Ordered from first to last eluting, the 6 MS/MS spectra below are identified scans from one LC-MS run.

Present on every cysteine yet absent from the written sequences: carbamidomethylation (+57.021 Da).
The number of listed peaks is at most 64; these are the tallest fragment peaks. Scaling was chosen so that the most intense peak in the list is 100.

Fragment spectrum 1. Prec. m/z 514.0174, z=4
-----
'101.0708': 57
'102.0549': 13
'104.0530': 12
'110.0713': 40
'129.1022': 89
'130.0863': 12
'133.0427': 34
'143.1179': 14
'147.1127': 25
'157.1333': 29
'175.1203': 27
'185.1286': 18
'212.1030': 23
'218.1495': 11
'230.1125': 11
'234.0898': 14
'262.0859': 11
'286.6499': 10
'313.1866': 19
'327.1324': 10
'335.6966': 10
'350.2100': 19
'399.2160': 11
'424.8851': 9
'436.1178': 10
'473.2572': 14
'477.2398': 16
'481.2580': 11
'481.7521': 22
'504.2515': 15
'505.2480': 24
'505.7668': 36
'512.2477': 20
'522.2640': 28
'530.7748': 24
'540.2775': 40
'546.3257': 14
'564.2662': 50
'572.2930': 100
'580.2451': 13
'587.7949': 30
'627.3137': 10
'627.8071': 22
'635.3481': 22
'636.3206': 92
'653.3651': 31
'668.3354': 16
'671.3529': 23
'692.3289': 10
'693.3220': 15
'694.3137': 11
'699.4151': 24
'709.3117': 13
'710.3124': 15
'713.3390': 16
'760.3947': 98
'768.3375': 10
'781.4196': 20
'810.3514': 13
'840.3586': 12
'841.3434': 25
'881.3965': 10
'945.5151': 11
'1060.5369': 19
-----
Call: ISHTTLQPNDGKPVSSTNR with an M+1 precursor 99%
Chemical formula: C85H142N28O31 | Matched intensity: 52% | Bond coverage: 11 of 18
Peak annotations:
-----
'101.0708': 57 <Imm-Q>
'102.0549': 13 <?>
'104.0530': 12 <?>
'110.0713': 40 <Imm-H>
'129.1022': 89 <?>
'130.0863': 12 <?>
'133.0427': 34 <?>
'143.1179': 14 <?>
'147.1127': 25 <?>
'157.1333': 29 <?>
'175.1203': 27 <y1>
'185.1286': 18 <?>
'212.1030': 23 <internal PN>
'218.1495': 11 <?>
'230.1125': 11 <?>
'234.0898': 14 <?>
'262.0859': 11 <?>
'286.6499': 10 <?>
'313.1866': 19 <?>
'327.1324': 10 <internal PND>
'335.6966': 10 <?>
'350.2100': 19 <?>
'399.2160': 11 <?>
'424.8851': 9 <?>
'436.1178': 10 <?>
'473.2572': 14 <y9 2+>
'477.2398': 16 <y4>
'481.2580': 11 <?>
'481.7521': 22 <?>
'504.2515': 15 <?>
'505.2480': 24 <?>
'505.7668': 36 <?>
'512.2477': 20 <internal PNDGK>
'522.2640': 28 <b5-H2O>
'530.7748': 24 <y10 2+>
'540.2775': 40 <b5>
'546.3257': 14 <?>
'564.2662': 50 <y5>
'572.2930': 100 <y16 3+>
'580.2451': 13 <?>
'587.7949': 30 <y11 2+>
'627.3137': 10 <y12-H2O 2+>
'627.8071': 22 <y12-NH3 2+>
'635.3481': 22 <b6-H2O>
'636.3206': 92 <y12 2+>
'653.3651': 31 <b6>
'668.3354': 16 <?>
'671.3529': 23 <?>
'692.3289': 10 <?>
'693.3220': 15 <?>
'694.3137': 11 <?>
'699.4151': 24 <?>
'709.3117': 13 <?>
'710.3124': 15 <?>
'713.3390': 16 <?>
'760.3947': 98 <y7>
'768.3375': 10 <?>
'781.4196': 20 <b7>
'810.3514': 13 <?>
'840.3586': 12 <?>
'841.3434': 25 <?>
'881.3965': 10 <?>
'945.5151': 11 <y9>
'1060.5369': 19 <y10>
-----

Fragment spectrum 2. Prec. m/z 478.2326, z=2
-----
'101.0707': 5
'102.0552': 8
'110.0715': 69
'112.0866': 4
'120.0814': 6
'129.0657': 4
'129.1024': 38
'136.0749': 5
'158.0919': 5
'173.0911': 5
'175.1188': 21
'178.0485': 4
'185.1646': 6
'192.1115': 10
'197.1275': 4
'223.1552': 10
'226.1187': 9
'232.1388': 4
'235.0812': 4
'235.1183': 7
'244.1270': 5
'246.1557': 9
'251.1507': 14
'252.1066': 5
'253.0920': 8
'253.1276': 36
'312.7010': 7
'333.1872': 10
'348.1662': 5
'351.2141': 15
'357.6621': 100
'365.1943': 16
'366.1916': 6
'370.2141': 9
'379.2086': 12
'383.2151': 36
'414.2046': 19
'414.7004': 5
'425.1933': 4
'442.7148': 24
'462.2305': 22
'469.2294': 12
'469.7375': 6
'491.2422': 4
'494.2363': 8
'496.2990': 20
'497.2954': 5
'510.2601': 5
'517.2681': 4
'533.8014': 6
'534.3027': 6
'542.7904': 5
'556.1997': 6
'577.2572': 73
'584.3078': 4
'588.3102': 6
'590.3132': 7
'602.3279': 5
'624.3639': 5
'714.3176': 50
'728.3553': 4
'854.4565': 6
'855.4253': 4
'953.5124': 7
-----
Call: AGLHDETGR 99%
Chemical formula: C38H62N14O15 | Matched intensity: 58% | Bond coverage: 8 of 8 | Specificity: one end was not made by the enzyme
Peak annotations:
-----
'101.0707': 5 <a2>
'102.0552': 8 <Imm-E>
'110.0715': 69 <Imm-H>
'112.0866': 4 <Imm-R-NH3>
'120.0814': 6 <?>
'129.0657': 4 <b2>
'129.1024': 38 <?>
'136.0749': 5 <?>
'158.0919': 5 <y1-NH3>
'173.0911': 5 <?>
'175.1188': 21 <y1>
'178.0485': 4 <?>
'185.1646': 6 <?>
'192.1115': 10 <?>
'197.1275': 4 <?>
'223.1552': 10 <internal LH-CO>
'226.1187': 9 <?>
'232.1388': 4 <y2>
'235.0812': 4 <?>
'235.1183': 7 <?>
'244.1270': 5 <?>
'246.1557': 9 <?>
'251.1507': 14 <internal LH>
'252.1066': 5 <?>
'253.0920': 8 <internal HD>
'253.1276': 36 <?>
'312.7010': 7 <?>
'333.1872': 10 <y3>
'348.1662': 5 <?>
'351.2141': 15 <a4>
'357.6621': 100 <y6 2+>
'365.1943': 16 <?>
'366.1916': 6 <?>
'370.2141': 9 <?>
'379.2086': 12 <b4>
'383.2151': 36 <?>
'414.2046': 19 <y7 2+>
'414.7004': 5 <?>
'425.1933': 4 <?>
'442.7148': 24 <y8 2+>
'462.2305': 22 <y4>
'469.2294': 12 <parent-H2O 2+>
'469.7375': 6 <?>
'491.2422': 4 <?>
'494.2363': 8 <b5>
'496.2990': 20 <?>
'497.2954': 5 <?>
'510.2601': 5 <?>
'517.2681': 4 <?>
'533.8014': 6 <?>
'534.3027': 6 <?>
'542.7904': 5 <?>
'556.1997': 6 <?>
'577.2572': 73 <y5>
'584.3078': 4 <?>
'588.3102': 6 <?>
'590.3132': 7 <?>
'602.3279': 5 <?>
'624.3639': 5 <?>
'714.3176': 50 <y6>
'728.3553': 4 <?>
'854.4565': 6 <?>
'855.4253': 4 <?>
'953.5124': 7 <?>
-----

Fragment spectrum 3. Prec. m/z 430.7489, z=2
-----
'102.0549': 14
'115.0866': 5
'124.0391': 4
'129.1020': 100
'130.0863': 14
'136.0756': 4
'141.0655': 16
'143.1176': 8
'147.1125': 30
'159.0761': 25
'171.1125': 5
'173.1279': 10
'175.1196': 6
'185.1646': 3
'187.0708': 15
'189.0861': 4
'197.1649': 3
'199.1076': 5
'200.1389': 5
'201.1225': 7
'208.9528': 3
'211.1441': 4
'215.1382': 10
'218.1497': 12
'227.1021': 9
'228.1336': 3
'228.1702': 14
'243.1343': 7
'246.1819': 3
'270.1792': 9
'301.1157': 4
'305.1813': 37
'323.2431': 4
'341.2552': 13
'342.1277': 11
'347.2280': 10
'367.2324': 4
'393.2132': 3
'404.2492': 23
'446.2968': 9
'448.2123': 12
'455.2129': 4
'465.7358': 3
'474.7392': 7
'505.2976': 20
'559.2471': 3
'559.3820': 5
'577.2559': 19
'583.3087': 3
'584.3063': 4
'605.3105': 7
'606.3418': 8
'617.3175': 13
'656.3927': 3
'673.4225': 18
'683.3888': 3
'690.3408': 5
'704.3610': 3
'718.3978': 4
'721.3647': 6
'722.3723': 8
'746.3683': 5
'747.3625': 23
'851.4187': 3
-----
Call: GENLVTVK with an M+1 precursor 99%
Chemical formula: C37H66N10O13 | Matched intensity: 42% | Bond coverage: 6 of 7
Peak annotations:
-----
'102.0549': 14 <Imm-E>
'115.0866': 5 <?>
'124.0391': 4 <?>
'129.1020': 100 <y1-H2O>
'130.0863': 14 <y1-NH3>
'136.0756': 4 <?>
'141.0655': 16 <?>
'143.1176': 8 <?>
'147.1125': 30 <y1>
'159.0761': 25 <a2>
'171.1125': 5 <?>
'173.1279': 10 <?>
'175.1196': 6 <?>
'185.1646': 3 <?>
'187.0708': 15 <b2>
'189.0861': 4 <?>
'197.1649': 3 <?>
'199.1076': 5 <?>
'200.1389': 5 <?>
'201.1225': 7 <?>
'208.9528': 3 <?>
'211.1441': 4 <?>
'215.1382': 10 <y4-NH3 2+>
'218.1497': 12 <?>
'227.1021': 9 <?>
'228.1336': 3 <?>
'228.1702': 14 <y2-H2O>
'243.1343': 7 <?>
'246.1819': 3 <y2>
'270.1792': 9 <?>
'301.1157': 4 <b3>
'305.1813': 37 <?>
'323.2431': 4 <?>
'341.2552': 13 <?>
'342.1277': 11 <?>
'347.2280': 10 <y3>
'367.2324': 4 <?>
'393.2132': 3 <?>
'404.2492': 23 <?>
'446.2968': 9 <y4>
'448.2123': 12 <?>
'455.2129': 4 <?>
'465.7358': 3 <?>
'474.7392': 7 <?>
'505.2976': 20 <?>
'559.2471': 3 <?>
'559.3820': 5 <y5>
'577.2559': 19 <?>
'583.3087': 3 <?>
'584.3063': 4 <?>
'605.3105': 7 <?>
'606.3418': 8 <?>
'617.3175': 13 <?>
'656.3927': 3 <y6-NH3>
'673.4225': 18 <y6>
'683.3888': 3 <?>
'690.3408': 5 <?>
'704.3610': 3 <?>
'718.3978': 4 <?>
'721.3647': 6 <?>
'722.3723': 8 <?>
'746.3683': 5 <?>
'747.3625': 23 <?>
'851.4187': 3 <?>
-----

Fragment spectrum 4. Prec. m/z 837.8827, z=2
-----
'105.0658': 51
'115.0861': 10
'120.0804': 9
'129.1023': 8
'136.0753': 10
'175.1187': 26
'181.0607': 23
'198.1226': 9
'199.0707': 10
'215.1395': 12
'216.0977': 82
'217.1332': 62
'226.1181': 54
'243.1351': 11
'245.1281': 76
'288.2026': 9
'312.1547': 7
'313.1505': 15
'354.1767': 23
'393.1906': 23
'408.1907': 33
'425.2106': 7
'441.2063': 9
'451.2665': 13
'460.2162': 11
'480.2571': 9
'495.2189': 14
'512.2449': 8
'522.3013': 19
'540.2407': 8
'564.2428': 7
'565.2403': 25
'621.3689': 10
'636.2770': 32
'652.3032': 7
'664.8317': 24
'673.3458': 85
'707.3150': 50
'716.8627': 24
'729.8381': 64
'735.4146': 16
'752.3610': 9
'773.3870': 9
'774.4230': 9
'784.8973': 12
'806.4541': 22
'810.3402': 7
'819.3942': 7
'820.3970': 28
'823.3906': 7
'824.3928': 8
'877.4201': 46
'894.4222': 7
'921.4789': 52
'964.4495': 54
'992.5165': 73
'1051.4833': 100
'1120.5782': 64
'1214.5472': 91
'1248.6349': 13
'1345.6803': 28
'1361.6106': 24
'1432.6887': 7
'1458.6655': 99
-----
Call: SQPFYSSGLAAGDSMR with an M+1 precursor 99%
Chemical formula: C71H108N20O25S | Matched intensity: 58% | Bond coverage: 12 of 15 | Protein: GDYXXLXY domain-containing protein (RL2061, Q1MHL0)
Peak annotations:
-----
'105.0658': 51 <?>
'115.0861': 10 <?>
'120.0804': 9 <Imm-F>
'129.1023': 8 <?>
'136.0753': 10 <Imm-Y>
'175.1187': 26 <y1>
'181.0607': 23 <?>
'198.1226': 9 <internal QP-CO>
'199.0707': 10 <b2-NH3>
'215.1395': 12 <?>
'216.0977': 82 <b2>
'217.1332': 62 <internal PF-CO>
'226.1181': 54 <internal QP>
'243.1351': 11 <?>
'245.1281': 76 <internal PF>
'288.2026': 9 <?>
'312.1547': 7 <?>
'313.1505': 15 <b3>
'354.1767': 23 <?>
'393.1906': 23 <y3>
'408.1907': 33 <internal PFY>
'425.2106': 7 <?>
'441.2063': 9 <?>
'451.2665': 13 <?>
'460.2162': 11 <b4>
'480.2571': 9 <?>
'495.2189': 14 <?>
'512.2449': 8 <?>
'522.3013': 19 <?>
'540.2407': 8 <?>
'564.2428': 7 <?>
'565.2403': 25 <y5>
'621.3689': 10 <?>
'636.2770': 32 <y6>
'652.3032': 7 <?>
'664.8317': 24 <?>
'673.3458': 85 <?>
'707.3150': 50 <y7>
'716.8627': 24 <?>
'729.8381': 64 <y14 2+>
'735.4146': 16 <?>
'752.3610': 9 <?>
'773.3870': 9 <?>
'774.4230': 9 <?>
'784.8973': 12 <?>
'806.4541': 22 <?>
'810.3402': 7 <?>
'819.3942': 7 <?>
'820.3970': 28 <y8>
'823.3906': 7 <?>
'824.3928': 8 <?>
'877.4201': 46 <y9>
'894.4222': 7 <?>
'921.4789': 52 <?>
'964.4495': 54 <y10>
'992.5165': 73 <?>
'1051.4833': 100 <y11>
'1120.5782': 64 <?>
'1214.5472': 91 <y12>
'1248.6349': 13 <?>
'1345.6803': 28 <?>
'1361.6106': 24 <y13>
'1432.6887': 7 <?>
'1458.6655': 99 <y14>
-----

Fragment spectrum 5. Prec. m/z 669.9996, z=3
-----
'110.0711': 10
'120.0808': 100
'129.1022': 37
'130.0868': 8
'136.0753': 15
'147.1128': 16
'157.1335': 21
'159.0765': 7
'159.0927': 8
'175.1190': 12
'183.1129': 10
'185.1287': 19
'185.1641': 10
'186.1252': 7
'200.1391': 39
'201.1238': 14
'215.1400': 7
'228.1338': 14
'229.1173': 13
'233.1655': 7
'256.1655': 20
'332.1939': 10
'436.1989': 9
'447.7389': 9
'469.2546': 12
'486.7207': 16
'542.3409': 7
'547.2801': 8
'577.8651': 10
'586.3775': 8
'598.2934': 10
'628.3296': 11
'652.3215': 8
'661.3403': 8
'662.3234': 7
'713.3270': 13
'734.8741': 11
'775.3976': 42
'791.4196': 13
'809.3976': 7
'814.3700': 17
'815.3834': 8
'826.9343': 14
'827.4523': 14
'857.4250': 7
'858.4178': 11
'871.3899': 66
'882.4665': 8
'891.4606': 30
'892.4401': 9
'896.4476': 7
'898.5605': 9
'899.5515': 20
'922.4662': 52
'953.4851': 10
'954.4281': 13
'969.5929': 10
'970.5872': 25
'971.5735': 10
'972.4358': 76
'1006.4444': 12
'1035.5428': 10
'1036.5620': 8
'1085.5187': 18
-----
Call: LDGKDVFFLTGTDEHGQK with an M+1 precursor 99%
Chemical formula: C89H135N23O30 | Matched intensity: 55% | Bond coverage: 12 of 17
Peak annotations:
-----
'110.0711': 10 <Imm-H>
'120.0808': 100 <Imm-F>
'129.1022': 37 <y1-H2O>
'130.0868': 8 <y1-NH3>
'136.0753': 15 <?>
'147.1128': 16 <y1>
'157.1335': 21 <?>
'159.0765': 7 <internal TG>
'159.0927': 8 <?>
'175.1190': 12 <?>
'183.1129': 10 <?>
'185.1287': 19 <?>
'185.1641': 10 <?>
'186.1252': 7 <internal GK>
'200.1391': 39 <?>
'201.1238': 14 <a2>
'215.1400': 7 <internal LT>
'228.1338': 14 <?>
'229.1173': 13 <b2>
'233.1655': 7 <?>
'256.1655': 20 <?>
'332.1939': 10 <y3>
'436.1989': 9 <y8 2+>
'447.7389': 9 <?>
'469.2546': 12 <y4>
'486.7207': 16 <y9 2+>
'542.3409': 7 <?>
'547.2801': 8 <?>
'577.8651': 10 <?>
'586.3775': 8 <?>
'598.2934': 10 <y5>
'628.3296': 11 <b6>
'652.3215': 8 <?>
'661.3403': 8 <?>
'662.3234': 7 <?>
'713.3270': 13 <y6>
'734.8741': 11 <?>
'775.3976': 42 <b7>
'791.4196': 13 <?>
'809.3976': 7 <?>
'814.3700': 17 <y7>
'815.3834': 8 <?>
'826.9343': 14 <?>
'827.4523': 14 <?>
'857.4250': 7 <?>
'858.4178': 11 <?>
'871.3899': 66 <y8>
'882.4665': 8 <?>
'891.4606': 30 <?>
'892.4401': 9 <?>
'896.4476': 7 <?>
'898.5605': 9 <?>
'899.5515': 20 <?>
'922.4662': 52 <b8>
'953.4851': 10 <?>
'954.4281': 13 <y9-H2O>
'969.5929': 10 <?>
'970.5872': 25 <?>
'971.5735': 10 <?>
'972.4358': 76 <y9>
'1006.4444': 12 <?>
'1035.5428': 10 <b9>
'1036.5620': 8 <?>
'1085.5187': 18 <y10>
-----

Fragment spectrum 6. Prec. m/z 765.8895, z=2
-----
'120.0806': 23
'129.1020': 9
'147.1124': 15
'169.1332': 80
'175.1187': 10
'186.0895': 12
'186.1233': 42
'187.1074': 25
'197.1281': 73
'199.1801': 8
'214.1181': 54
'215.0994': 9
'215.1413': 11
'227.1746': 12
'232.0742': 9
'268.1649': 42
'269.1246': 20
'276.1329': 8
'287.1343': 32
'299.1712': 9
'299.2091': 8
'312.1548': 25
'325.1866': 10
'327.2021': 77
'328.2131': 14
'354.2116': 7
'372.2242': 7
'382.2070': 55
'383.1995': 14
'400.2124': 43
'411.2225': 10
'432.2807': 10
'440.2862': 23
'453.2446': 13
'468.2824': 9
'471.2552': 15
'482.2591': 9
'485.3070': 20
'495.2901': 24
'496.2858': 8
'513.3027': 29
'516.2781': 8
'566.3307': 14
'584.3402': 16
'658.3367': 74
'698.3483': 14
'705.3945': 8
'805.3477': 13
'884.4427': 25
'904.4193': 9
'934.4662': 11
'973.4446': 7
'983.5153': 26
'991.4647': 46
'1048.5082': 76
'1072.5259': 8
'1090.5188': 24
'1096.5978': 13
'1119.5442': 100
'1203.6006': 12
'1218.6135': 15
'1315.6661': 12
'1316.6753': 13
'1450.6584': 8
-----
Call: DVPVAGGGGDAAMTALK with an M+1 precursor 99%
Chemical formula: C64H108N18O23S | Matched intensity: 36% | Bond coverage: 8 of 16
Peak annotations:
-----
'120.0806': 23 <?>
'129.1020': 9 <y1-H2O>
'147.1124': 15 <y1>
'169.1332': 80 <?>
'175.1187': 10 <?>
'186.0895': 12 <?>
'186.1233': 42 <?>
'187.1074': 25 <a2>
'197.1281': 73 <?>
'199.1801': 8 <?>
'214.1181': 54 <?>
'215.0994': 9 <b2>
'215.1413': 11 <?>
'227.1746': 12 <?>
'232.0742': 9 <?>
'268.1649': 42 <internal PVA>
'269.1246': 20 <?>
'276.1329': 8 <?>
'287.1343': 32 <?>
'299.1712': 9 <?>
'299.2091': 8 <?>
'312.1548': 25 <b3>
'325.1866': 10 <internal PVAG>
'327.2021': 77 <?>
'328.2131': 14 <?>
'354.2116': 7 <?>
'372.2242': 7 <?>
'382.2070': 55 <internal PVAGG>
'383.1995': 14 <?>
'400.2124': 43 <?>
'411.2225': 10 <b4>
'432.2807': 10 <y4>
'440.2862': 23 <?>
'453.2446': 13 <?>
'468.2824': 9 <?>
'471.2552': 15 <?>
'482.2591': 9 <b5>
'485.3070': 20 <?>
'495.2901': 24 <?>
'496.2858': 8 <?>
'513.3027': 29 <?>
'516.2781': 8 <?>
'566.3307': 14 <?>
'584.3402': 16 <?>
'658.3367': 74 <y15 2+>
'698.3483': 14 <?>
'705.3945': 8 <y7>
'805.3477': 13 <?>
'884.4427': 25 <?>
'904.4193': 9 <?>
'934.4662': 11 <y10>
'973.4446': 7 <?>
'983.5153': 26 <?>
'991.4647': 46 <?>
'1048.5082': 76 <y12>
'1072.5259': 8 <?>
'1090.5188': 24 <?>
'1096.5978': 13 <?>
'1119.5442': 100 <y13>
'1203.6006': 12 <?>
'1218.6135': 15 <y14>
'1315.6661': 12 <y15>
'1316.6753': 13 <y15 13C>
'1450.6584': 8 <?>
-----

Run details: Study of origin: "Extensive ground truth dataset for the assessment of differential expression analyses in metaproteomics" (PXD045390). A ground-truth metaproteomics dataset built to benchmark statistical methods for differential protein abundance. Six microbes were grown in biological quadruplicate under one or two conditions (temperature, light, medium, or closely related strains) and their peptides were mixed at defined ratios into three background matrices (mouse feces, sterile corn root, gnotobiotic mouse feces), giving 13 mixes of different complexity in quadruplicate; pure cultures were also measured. FASP (pure cultures, matrix 1) or S-Trap (matrices 2, 3) lysis and tryptic digestion, C18 desalting; peptides mixed at defined ratios; 1 µg on 75 cm C18 nanoLC, 140 min gradient, Orbitrap Exploris 480 DDA top15. Digestion enzyme: trypsin. Fragment spectra were generated by HCD and measured on Orbitrap Exploris 480.